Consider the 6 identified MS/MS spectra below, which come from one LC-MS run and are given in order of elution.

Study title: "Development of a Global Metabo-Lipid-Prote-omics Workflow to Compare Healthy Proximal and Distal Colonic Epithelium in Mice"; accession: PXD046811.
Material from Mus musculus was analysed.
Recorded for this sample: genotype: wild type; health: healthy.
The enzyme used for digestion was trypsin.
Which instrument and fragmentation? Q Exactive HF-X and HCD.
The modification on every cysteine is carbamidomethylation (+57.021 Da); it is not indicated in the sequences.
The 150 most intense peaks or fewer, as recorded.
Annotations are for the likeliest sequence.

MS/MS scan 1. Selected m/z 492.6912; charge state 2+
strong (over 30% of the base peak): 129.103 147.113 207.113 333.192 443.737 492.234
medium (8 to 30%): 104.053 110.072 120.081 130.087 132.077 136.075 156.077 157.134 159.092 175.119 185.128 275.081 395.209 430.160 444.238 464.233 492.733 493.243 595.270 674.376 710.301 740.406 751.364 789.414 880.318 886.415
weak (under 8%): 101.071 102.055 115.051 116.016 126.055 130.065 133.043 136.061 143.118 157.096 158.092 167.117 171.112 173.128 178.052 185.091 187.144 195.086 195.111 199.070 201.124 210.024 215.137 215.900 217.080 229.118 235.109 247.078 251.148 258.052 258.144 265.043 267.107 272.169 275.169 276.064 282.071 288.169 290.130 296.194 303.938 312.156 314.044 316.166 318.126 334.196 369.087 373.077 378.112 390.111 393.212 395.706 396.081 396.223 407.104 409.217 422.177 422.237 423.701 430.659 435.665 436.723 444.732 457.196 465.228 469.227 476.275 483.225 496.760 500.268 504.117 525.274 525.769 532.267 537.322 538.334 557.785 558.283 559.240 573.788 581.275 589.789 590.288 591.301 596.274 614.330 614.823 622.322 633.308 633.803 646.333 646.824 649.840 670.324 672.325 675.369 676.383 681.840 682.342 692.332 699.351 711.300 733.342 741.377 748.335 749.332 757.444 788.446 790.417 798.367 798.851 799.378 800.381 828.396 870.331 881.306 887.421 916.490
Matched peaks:
ion	m/z
y1	147.11
y2	333.19
y3	464.23
y4	595.27
y5	710.30
y6	870.33
y6++	435.67
b2	275.08
b3	390.11
y1-H2O	129.10
y1-NH3	130.09
y2-NH3	316.17
b2-NH3	258.05
b4-NH3	504.12
internal DMM	378.11
internal CDM	407.10
imm M	104.05
imm C(cam)	133.04
imm W	159.09
y2 M+1	334.20
y4 M+1	596.27
y5 M+1	711.30
Sequence: NCDMMWK
Confidence in the match: firm
Elemental formula: C40H61N11O12S3 | Calculated monoisotopic mass: 983.3663 Da | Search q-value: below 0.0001 | Precursor neutral mass: 983.368 Da

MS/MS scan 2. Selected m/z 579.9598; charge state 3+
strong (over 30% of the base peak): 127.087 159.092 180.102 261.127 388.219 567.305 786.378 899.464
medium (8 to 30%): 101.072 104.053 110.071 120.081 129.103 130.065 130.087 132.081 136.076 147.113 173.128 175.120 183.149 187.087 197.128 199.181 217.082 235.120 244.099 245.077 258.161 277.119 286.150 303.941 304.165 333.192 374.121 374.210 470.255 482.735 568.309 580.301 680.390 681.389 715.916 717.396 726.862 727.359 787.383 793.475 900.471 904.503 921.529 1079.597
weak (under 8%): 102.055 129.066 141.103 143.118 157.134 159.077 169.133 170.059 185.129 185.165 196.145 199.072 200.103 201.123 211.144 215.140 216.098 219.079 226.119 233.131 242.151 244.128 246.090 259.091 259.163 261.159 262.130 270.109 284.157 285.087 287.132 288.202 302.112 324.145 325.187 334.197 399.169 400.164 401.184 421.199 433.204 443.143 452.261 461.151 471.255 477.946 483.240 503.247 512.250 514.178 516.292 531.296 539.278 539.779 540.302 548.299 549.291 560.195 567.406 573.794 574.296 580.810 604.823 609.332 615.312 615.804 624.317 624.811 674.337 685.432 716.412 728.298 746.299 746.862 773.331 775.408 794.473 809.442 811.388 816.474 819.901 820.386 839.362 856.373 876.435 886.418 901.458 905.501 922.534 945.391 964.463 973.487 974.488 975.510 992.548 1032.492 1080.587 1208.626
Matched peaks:
ion	m/z
y1	147.11
y2	333.19
y3	470.26
y4	567.31
y4++	284.16
y5	680.39
y6	793.48
y7	921.53
y8	992.55
y9	1079.60
y9++	540.30
y10	1208.63
y10++	604.82
y12++	726.86
y13++	819.90
b2	286.15
b3	401.18
b6	746.30
b8	945.39
y1-H2O	129.10
y1-NH3	130.09
y4-H2O	549.29
y7-NH3	904.50
y9-H2O++	531.30
y13-NH3++	811.39
b6-H2O	728.30
a2	258.16
internal DEE	374.12
internal PHW	421.20
internal DEES	461.15
internal WDEE	560.20
imm Q	101.07
imm E	102.06
imm H	110.07
imm W	159.09
a2 M+1	259.16
y2 M+1	334.20
y3 M+1	471.26
y4 M+1	568.31
y5 M+1	681.39
y12++ M+1	727.36
y6 M+1	794.47
y7-NH3 M+1	905.50
y7 M+1	922.53
Sequence: VWDEESAQLLPHWK
Confidence in the match: firm
Elemental formula: C81H116N20O23 | Calculated monoisotopic mass: 1736.8522 Da | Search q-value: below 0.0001 | Precursor neutral mass: 1736.858 Da
Likely interfering peptide: IM(ox)LPWDPSGK, 2+, precursor 580.30. Ions: b2 261.13, b3 374.21, y4 388.22, y5 503.25, y7 786.38, y8 899.46

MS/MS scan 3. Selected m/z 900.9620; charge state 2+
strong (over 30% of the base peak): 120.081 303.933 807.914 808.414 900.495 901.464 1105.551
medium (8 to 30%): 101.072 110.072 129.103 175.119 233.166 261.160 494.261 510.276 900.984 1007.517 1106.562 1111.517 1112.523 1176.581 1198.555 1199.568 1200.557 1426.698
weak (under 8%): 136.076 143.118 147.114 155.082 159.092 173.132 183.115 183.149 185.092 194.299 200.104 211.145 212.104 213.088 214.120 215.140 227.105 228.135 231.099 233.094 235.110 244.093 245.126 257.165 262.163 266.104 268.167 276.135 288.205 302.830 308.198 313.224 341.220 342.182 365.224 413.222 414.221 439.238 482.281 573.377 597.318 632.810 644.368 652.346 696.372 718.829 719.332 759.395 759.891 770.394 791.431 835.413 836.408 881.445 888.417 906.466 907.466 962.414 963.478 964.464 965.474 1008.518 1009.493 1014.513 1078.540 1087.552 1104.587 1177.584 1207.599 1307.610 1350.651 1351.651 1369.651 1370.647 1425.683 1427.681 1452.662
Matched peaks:
ion	m/z
y1	147.11
y3	365.22
y5	652.35
y9	1105.55
y10	1176.58
y11	1307.61
y13++	759.40
y14++	807.91
b7	696.37
y1-H2O	129.10
y9-H2O	1087.55
internal PPL	308.20
internal PLM	342.18
internal PLMA	413.22
internal PPLM	439.24
internal PPLMA	510.28
imm F	120.08
imm W	159.09
y13++ M+1	759.89
y14++ M+1	808.41
y9 M+1	1106.56
y10 M+1	1177.58
Sequence: VSPPLMAPPCVWTFAK
Confidence in the match: firm
Elemental formula: C85H129N19O20S2 | Calculated monoisotopic mass: 1799.9103 Da | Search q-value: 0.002 | Precursor neutral mass: 1799.909 Da

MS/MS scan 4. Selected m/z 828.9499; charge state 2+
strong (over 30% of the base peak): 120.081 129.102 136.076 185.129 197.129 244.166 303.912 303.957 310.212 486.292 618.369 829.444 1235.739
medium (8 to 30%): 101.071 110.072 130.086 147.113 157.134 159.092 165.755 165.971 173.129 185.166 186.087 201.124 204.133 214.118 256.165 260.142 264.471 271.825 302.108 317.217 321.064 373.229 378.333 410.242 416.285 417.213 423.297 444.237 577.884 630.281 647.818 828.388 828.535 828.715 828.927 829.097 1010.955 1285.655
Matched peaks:
ion	m/z
y1	147.11
y2	204.13
y3	317.22
y4	416.29
b2	260.14
b3	373.23
y1-H2O	129.10
y1-NH3	130.09
imm F	120.08
Sequence: MKLTDFNFLMVLGK
Confidence in the match: good
Elemental formula: C77H125N17O19S2 | Calculated monoisotopic mass: 1655.8779 Da | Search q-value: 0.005 | Precursor neutral mass: 1655.885 Da

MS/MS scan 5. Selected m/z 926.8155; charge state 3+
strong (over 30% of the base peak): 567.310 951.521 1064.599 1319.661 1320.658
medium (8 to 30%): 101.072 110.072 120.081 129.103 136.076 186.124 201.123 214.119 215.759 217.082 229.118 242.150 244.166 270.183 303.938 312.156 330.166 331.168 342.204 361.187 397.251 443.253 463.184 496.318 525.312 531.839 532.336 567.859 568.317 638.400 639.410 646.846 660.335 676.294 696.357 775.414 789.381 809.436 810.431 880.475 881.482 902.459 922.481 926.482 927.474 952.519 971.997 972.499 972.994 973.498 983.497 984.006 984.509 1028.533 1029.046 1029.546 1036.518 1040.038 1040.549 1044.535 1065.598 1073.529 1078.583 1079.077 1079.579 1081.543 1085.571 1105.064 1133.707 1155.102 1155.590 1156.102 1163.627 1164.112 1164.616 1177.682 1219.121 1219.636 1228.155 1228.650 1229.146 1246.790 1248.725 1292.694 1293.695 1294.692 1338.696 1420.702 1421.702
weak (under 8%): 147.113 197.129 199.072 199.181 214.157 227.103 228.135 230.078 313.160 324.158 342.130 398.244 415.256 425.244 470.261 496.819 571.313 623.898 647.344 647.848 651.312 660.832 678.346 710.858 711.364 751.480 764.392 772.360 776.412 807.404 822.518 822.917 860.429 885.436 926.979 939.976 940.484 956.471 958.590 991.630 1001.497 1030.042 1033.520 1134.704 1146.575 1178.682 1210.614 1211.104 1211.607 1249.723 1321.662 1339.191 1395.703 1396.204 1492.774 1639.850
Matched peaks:
ion	m/z
y1	147.11
y17++	939.98
y18++	983.50
y19++	1040.04
y21++	1155.10
y22++	1219.12
b2	229.12
b3	342.20
b4	470.26
b5	571.31
y1-H2O	129.10
y10-H2O	1073.53
y16-H2O++	902.46
y21-NH3++	1146.58
y22-NH3++	1210.61
a2	201.12
imm Q	101.07
imm F	120.08
y17++ M+1	940.48
y18++ M+1	984.01
y18++ M+2	984.51
Sequence: DLLQTELSGFLDVQKDADAVDKVMK
Confidence in the match: good
Elemental formula: C121H200N30O42S | Calculated monoisotopic mass: 2777.4157 Da | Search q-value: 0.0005 | Precursor neutral mass: 2777.425 Da
Likely interfering peptide: NVFDEAILAALEPPEPK, 2+, precursor 926.99. Ions: b2 214.12, y2 244.17, b3 361.19, b6 676.29, y6 696.36, b7 789.38, y7 809.44, y8 880.48, y9 951.52, b9 973.50, b10 1044.54, y10 1064.60, y11 1177.68, y12 1248.73, y15 1639.85

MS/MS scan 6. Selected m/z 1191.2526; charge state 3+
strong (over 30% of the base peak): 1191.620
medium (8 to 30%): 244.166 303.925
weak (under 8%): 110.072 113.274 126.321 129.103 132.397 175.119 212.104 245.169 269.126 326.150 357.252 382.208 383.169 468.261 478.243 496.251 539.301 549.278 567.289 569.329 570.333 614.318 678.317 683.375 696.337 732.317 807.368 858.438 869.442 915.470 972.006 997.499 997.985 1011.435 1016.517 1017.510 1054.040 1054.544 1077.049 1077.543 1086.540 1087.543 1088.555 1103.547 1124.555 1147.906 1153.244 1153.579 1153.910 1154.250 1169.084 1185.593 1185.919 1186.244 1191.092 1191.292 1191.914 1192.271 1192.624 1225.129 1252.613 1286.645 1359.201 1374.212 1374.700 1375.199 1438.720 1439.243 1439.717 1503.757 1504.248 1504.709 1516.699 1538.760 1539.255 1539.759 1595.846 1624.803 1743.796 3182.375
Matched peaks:
ion	m/z
y2	244.17
y3	357.25
y5	569.33
y6	683.38
y8	869.44
y9	1016.52
y10	1087.54
y12	1286.65
y14	1516.70
y16	1743.80
y18++	997.50
y19++	1054.04
y20++	1103.55
y25++	1374.21
y26++	1438.72
y28++	1538.76
y33+++	1153.24
b3	212.10
b4	269.13
b5	326.15
b6	383.17
b7	496.25
b8	567.29
b9	696.34
b12	1011.44
b18++	858.44
b20++	972.01
y1-H2O	129.10
b7-H2O	478.24
b8-H2O	549.28
b9-H2O	678.32
b10-H2O	807.37
b22-H2O++	1077.05
a7	468.26
p-NH3+++	1185.59
internal PGGGL	382.21
imm H	110.07
y2 M+1	245.17
y5 M+1	570.33
y19++ M+1	1054.54
b22-H2O++ M+1	1077.54
y10 M+1	1088.56
y33+++ M+1	1153.58
y33+++ M+2	1153.91
y33+++ M+3	1154.25
p-NH3+++ M+1	1185.92
p-NH3+++ M+2	1186.24
y28++ M+1	1539.26
y28++ M+2	1539.76
Sequence: GGPGGGLAEEGELIEVIHLNLDDAQAFADNPDIPK
Confidence in the match: good
Elemental formula: C156H243N41O55 | Calculated monoisotopic mass: 3570.7478 Da | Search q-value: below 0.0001 | Precursor neutral mass: 3570.736 Da